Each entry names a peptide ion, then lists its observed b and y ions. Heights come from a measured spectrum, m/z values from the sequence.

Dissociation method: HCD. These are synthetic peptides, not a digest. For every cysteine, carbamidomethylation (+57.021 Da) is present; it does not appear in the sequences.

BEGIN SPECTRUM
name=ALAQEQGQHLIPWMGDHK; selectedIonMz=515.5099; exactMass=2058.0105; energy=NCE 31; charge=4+
|Ion m/z|Relative intensity|ion|
|---|---|---|
|142.589|36|y_2 2+|
|147.113|347|y_1|
|185.128|971|b_2|
|200.103|543|y_3 2+|
|228.614|3|y_4 2+|
|284.172|517|y_2|
|294.134|123|y_5 2+|
|384.224|89|b_4|
|387.174|79|y_6 2+|
|399.199|99|y_3|
|435.700|377|y_7 2+|
|456.220|475|y_4|
|473.571|17|y_12 3+|
|482.236|88|b_9 2+|
|492.242|86|y_8 2+|
|513.267|43|b_5|
|538.778|66|b_10 2+|
|587.261|422|y_5|
|595.320|64|b_11 2+|
|601.958|12|y_15 3+|
|617.313|100|y_10 2+|
|625.637|6|y_16 3+|
|643.846|22|b_12 2+|
|681.343|60|y_11 2+|
|698.347|17|b_7|
|709.854|56|y_12 2+|
|773.340|269|y_6|
|773.883|39|y_13 2+|
|826.405|18|b_8|
|830.917|6|b_15 2+|
|838.404|96|y_14 2+|
|870.393|1000|y_7|
|963.464|24|b_9|
|983.477|85|y_8|
|1076.548|24|b_10|
|1096.561|67|y_9|
|1189.632|40|b_11|
|1233.620|13|y_10|
END SPECTRUM

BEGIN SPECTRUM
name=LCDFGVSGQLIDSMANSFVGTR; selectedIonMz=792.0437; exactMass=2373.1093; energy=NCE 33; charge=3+
|Ion m/z|Relative intensity|ion|
|---|---|---|
|175.119|150|y_1|
|274.122|172|b_2|
|276.167|52|y_2|
|333.188|381|y_3|
|389.149|247|b_3|
|432.257|233|y_4|
|536.217|53|b_4|
|579.325|214|y_5|
|593.239|100|b_5|
|666.357|289|y_6|
|692.307|334|b_6|
|779.339|85|b_7|
|780.400|619|y_7|
|836.361|30|b_8|
|851.437|937|y_8|
|964.419|313|b_9|
|982.477|268|y_9|
|1069.510|464|y_10|
|1077.503|187|b_10|
|1184.536|1000|y_11|
|1190.587|31|b_11|
|1297.620|318|y_12|
|1305.614|12|b_12|
|1392.646|29|b_13|
|1410.705|68|y_13|
|1538.763|7|y_14|
|1682.817|11|y_16|
END SPECTRUM

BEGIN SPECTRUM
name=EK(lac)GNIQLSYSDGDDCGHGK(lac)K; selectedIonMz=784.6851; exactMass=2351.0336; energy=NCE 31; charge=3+
|Ion m/z|Relative intensity|ion|
|---|---|---|
|147.113|480|y_1|
|271.158|78|y_4 2+|
|307.661|63|b_5 2+|
|330.166|337|b_2|
|347.229|102|y_2|
|371.690|208|b_6 2+|
|379.684|73|y_6 2+|
|387.187|570|b_3|
|404.250|1000|y_3|
|428.232|451|b_7 2+|
|494.711|34|y_8 2+|
|501.230|542|b_4|
|523.222|38|y_9 2+|
|598.331|415|y_5|
|624.251|60|y_11 2+|
|654.309|110|b_11 2+|
|742.373|154|b_6|
|758.361|81|y_6|
|942.489|81|b_8|
|1011.945|69|y_18 2+|
|1105.552|54|b_9|
|1410.559|176|y_12|
END SPECTRUM

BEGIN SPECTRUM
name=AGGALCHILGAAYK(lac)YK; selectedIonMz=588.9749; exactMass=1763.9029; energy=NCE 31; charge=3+
|Ion m/z|Relative intensity|ion|
|---|---|---|
|129.066|1000|b_2|
|147.113|355|y_1|
|186.087|802|b_3|
|257.124|189|b_4|
|310.176|402|y_2|
|337.181|14|y_4 2+|
|370.208|71|b_5|
|372.700|49|y_5 2+|
|436.729|16|y_7 2+|
|447.237|9|b_9 2+|
|475.747|23|b_10 2+|
|493.271|4|y_8 2+|
|510.292|337|y_3|
|511.266|12|b_11 2+|
|618.343|410|y_10 2+|
|673.356|393|y_4|
|728.374|16|b_14 2+|
|744.393|405|y_5|
|780.382|85|b_8|
|790.419|23|y_13 2+|
|809.906|43|b_15 2+|
|815.430|154|y_6|
|818.929|124|y_14 2+|
|847.440|360|y_15 2+|
|872.451|869|y_7|
|950.488|64|b_10|
|985.535|644|y_8|
|1021.525|58|b_11|
|1098.619|216|y_9|
|1235.678|139|y_10|
END SPECTRUM

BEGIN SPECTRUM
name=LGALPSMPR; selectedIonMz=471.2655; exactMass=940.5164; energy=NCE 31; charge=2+
|Ion m/z|Relative intensity|ion|
|---|---|---|
|171.113|195|b_2|
|175.119|76|y_1|
|242.150|624|b_3|
|272.172|45|y_2|
|294.152|201|y_5 2+|
|350.694|15|y_6 2+|
|355.234|50|b_4|
|386.213|6|y_7 2+|
|403.212|21|y_3|
|490.244|40|y_4|
|587.297|1000|y_5|
|700.381|72|y_6|
|767.412|7|b_8|
|771.418|68|y_7|
|828.440|106|y_8|
END SPECTRUM

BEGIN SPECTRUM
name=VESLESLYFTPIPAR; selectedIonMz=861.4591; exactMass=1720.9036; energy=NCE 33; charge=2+
|Ion m/z|Relative intensity|ion|
|---|---|---|
|175.119|111|y_1|
|229.118|281|b_2|
|246.156|18|y_2|
|316.150|221|b_3|
|343.209|367|y_3|
|401.235|45|y_7 2+|
|429.234|50|b_4|
|456.293|15|y_4|
|553.346|475|y_5|
|558.277|26|b_5|
|645.309|24|b_6|
|654.393|383|y_6|
|758.393|14|b_7|
|801.462|633|y_7|
|964.525|1000|y_8|
|1077.609|310|y_9|
|1164.641|695|y_10|
|1293.684|443|y_11|
|1406.768|93|y_12|
|1476.762|12|b_13|
|1493.800|219|y_13|
|1622.842|11|y_14|
END SPECTRUM

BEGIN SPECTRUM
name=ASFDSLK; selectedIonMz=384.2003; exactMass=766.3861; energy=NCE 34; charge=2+
|Ion m/z|Relative intensity|ion|
|---|---|---|
|147.113|1000|y_1|
|159.076|334|b_2|
|260.197|354|y_2|
|305.166|250|y_5 2+|
|347.229|635|y_3|
|462.256|572|y_4|
|609.324|323|y_5|
|696.356|422|y_6|
END SPECTRUM

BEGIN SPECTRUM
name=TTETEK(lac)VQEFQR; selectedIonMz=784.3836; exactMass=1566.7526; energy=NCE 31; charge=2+
|Ion m/z|Relative intensity|ion|
|---|---|---|
|175.119|1000|y_1|
|203.103|471|b_2|
|303.178|66|y_2|
|332.145|345|b_3|
|431.214|53|b_7 2+|
|450.246|474|y_3|
|562.235|38|b_5|
|579.289|427|y_4|
|707.347|982|y_5|
|806.416|638|y_6|
|861.420|35|b_7|
|1006.532|689|y_7|
|1135.574|281|y_8|
|1236.622|282|y_9|
|1265.590|44|b_10|
|1365.664|241|y_10|
|1393.648|26|b_11|
END SPECTRUM

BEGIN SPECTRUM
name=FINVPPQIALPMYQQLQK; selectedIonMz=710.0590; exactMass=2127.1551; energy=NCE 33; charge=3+
|Ion m/z|Relative intensity|ion|
|---|---|---|
|147.113|108|y_1|
|261.160|188|b_2|
|275.171|96|y_2|
|375.203|385|b_3|
|388.255|65|y_3|
|474.271|207|b_4|
|518.268|268|y_8 2+|
|571.324|71|b_5|
|644.373|88|y_5|
|796.435|463|b_7|
|807.436|234|y_6|
|827.953|217|y_14 2+|
|909.519|89|b_8|
|938.476|135|y_7|
|980.556|111|b_9|
|1035.529|1000|y_8|
|1148.613|109|y_9|
END SPECTRUM

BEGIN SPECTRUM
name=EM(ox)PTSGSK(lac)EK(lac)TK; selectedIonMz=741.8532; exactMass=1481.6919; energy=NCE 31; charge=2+
|Ion m/z|Relative intensity|ion|
|---|---|---|
|147.113|508|y_1|
|248.160|188|y_2|
|277.085|616|b_2|
|432.737|26|y_6 2+|
|448.277|256|y_3|
|504.764|70|y_8 2+|
|518.219|100|b_9 2+|
|555.288|33|y_9 2+|
|562.218|27|b_5|
|603.814|689|y_10 2+|
|668.800|52|b_11 2+|
|677.332|4|y_11 2+|
|706.271|22|b_7|
|777.435|106|y_5|
|864.467|53|y_6|
|921.489|514|y_7|
|1008.521|657|y_8|
|1035.430|6|b_9|
|1109.568|187|y_9|
|1206.621|1000|y_10|
END SPECTRUM